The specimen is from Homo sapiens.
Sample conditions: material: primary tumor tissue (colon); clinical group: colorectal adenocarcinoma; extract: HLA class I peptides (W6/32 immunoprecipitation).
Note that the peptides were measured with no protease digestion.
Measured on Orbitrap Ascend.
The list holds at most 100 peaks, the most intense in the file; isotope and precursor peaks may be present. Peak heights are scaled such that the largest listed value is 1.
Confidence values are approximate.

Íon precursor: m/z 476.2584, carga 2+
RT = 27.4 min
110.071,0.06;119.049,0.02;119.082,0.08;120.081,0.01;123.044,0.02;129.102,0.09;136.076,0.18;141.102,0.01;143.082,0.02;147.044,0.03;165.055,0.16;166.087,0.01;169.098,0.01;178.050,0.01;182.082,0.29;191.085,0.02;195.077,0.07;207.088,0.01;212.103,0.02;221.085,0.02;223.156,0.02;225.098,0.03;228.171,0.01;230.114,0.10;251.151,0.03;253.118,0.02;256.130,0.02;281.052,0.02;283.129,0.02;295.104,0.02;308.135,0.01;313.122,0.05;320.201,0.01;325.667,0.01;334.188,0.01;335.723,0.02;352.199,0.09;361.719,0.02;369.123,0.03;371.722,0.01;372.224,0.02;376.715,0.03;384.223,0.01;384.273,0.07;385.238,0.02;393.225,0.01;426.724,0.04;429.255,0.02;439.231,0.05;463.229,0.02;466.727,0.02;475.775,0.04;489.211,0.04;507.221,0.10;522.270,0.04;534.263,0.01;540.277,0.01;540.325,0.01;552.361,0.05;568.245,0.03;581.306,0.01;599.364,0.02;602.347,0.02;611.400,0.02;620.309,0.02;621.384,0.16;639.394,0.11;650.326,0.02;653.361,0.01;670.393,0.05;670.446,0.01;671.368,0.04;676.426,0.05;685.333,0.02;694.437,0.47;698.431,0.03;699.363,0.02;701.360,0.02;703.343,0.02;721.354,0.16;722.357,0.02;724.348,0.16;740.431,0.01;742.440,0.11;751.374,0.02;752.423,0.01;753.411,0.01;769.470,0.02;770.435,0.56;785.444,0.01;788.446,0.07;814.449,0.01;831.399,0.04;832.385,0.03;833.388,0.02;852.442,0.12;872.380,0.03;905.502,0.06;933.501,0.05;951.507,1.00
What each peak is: y1 +Y (182.082), y2 +M (313.122), y5 +PAS (568.245), y6 +R (724.348), y7 +K (852.442), y7++ (426.724), b2 +VK (228.171), b3 +R (384.273), b5 +PA (552.361), b6 +S (639.394), b6++ (320.201), b7 +M (770.435), b6-H2O (621.384), b7-H2O (752.423), b7-NH3 (753.411), b7-H2O++ (376.715), a6 (611.400), a7 (742.440), prec (951.507), PAS internal (256.130), Y immonium (136.076)
Candidates:
- VKRPASMY | high, 99%
PTMs: none; Monoisotopic mass: 950.5008 Da; Share of listed intensity explained: 51%; Backbone bonds with an ion: 6 of 7; Source protein: Tripartite motif-containing protein 2 (TRIM2, Q9C040); Location: 451-458; Organism: Homo sapiens; Precursor neutral mass: 950.502 Da; Order not fixed by the main ion series: P4-A5
Another precursor seems to contribute: TQTIHSTY (2+, m/z 475.73): b2 (230.114), y2 (283.129), y4 (507.221), b5 (581.306), y5 (620.309), y6 (721.354)